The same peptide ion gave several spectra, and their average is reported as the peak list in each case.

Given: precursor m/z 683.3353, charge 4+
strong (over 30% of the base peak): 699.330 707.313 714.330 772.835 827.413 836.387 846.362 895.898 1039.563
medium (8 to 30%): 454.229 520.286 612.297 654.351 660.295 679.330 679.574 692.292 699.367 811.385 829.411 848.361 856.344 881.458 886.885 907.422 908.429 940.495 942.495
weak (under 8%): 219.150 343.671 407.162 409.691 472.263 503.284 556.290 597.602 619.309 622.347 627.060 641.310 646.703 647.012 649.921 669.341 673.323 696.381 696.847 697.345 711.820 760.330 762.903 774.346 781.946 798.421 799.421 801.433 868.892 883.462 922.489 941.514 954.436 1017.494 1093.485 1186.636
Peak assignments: y5 = 612.297, y6 +S = 699.330, y7 +H = 836.387, y8 +A = 907.422, y12++ = 707.313, y13++ +M = 772.835, y14++ +F = 846.362, y15++ +V = 895.898, y15+++ = 597.602, b7 = 714.330, b8 +I = 827.413, b9 +I = 940.495, b10 +V = 1039.563, b10++ = 520.286, b11 +F = 1186.636, y7-H2O++ = 409.691, y15-H2O++ = 886.885, b9-H2O = 922.489, a8 = 799.421, b9 isotope = 941.514
Matches:
* GGLKDENIIVFMYDDIAHSPENPR [90%]
Chemical formula: C120H184N32O39S | Cleavages seen: 10 of 23 | Residues whose order the peaks leave open: G1-N7, Y13-I16, P20-R24

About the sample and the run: Taxonomy: Zea mays. Frag. method: CID.